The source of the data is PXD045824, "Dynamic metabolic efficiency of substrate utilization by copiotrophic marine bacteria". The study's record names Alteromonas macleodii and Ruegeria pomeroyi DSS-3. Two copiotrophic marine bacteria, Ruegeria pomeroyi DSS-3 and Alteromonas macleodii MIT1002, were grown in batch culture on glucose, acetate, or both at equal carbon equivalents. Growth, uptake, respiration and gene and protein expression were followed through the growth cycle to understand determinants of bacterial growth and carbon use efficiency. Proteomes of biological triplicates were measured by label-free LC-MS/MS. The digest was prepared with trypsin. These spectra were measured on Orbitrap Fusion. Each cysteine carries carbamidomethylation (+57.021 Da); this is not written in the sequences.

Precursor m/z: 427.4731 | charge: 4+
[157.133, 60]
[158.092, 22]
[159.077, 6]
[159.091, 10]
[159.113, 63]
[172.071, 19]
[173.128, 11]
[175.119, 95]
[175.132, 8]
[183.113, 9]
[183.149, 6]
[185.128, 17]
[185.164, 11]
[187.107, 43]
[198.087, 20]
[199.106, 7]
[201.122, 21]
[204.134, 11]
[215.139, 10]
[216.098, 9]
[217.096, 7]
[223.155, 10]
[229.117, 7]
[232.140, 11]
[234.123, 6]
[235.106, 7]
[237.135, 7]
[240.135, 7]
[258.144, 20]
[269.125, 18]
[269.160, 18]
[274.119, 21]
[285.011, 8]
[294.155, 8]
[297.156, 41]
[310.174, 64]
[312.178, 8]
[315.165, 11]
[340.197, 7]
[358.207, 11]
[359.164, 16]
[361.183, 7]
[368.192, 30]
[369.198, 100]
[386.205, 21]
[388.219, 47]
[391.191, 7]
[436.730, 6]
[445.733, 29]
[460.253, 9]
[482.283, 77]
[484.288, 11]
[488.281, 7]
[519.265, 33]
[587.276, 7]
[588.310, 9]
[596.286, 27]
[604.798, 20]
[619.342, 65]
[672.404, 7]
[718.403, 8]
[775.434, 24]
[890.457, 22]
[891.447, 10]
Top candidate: GASVAIGNFDGVHIGHR 0.99
PTMs: none; Elemental formula: C74H115N25O22; Monoisotopic mass: 1705.8649 Da; Share of listed intensity explained: 77%; Cleavages seen: 13 of 16; From protein: Riboflavin biosynthesis protein (ribF, Q5LNP9); Protein positions: 16-32; Observed mass: 1705.863 Da; Stretches of unproven order: G1-S3, G7-N8
Annotation:
y1+: 175.119
y2+: 312.178
y3+: 369.198
y4+: 482.283
y5+: 619.342
y5++: 310.174
y6+: 718.403
y7+: 775.434
y7++: 388.219
y8+: 890.457
y8++: 445.733
y9++: 519.265
y11++: 604.798
b3+: 216.098
b4+: 315.165
b5+: 386.205
y1-NH3+: 158.092
y8-H2O++: 436.730
y11-NH3++: 596.286
b3-H2O+: 198.087
b4-H2O+: 297.156
b5-H2O+: 368.192
a5+: 358.207
int(AI-CO): 157.133
int(AS): 159.077
int(SV-CO): 159.113
int(GN): 172.071
int(AI): 185.128
int(SV): 187.107
int(VH): 237.135
int(ASV-H2O): 240.135
int(ASV): 258.144
int(GVH): 294.155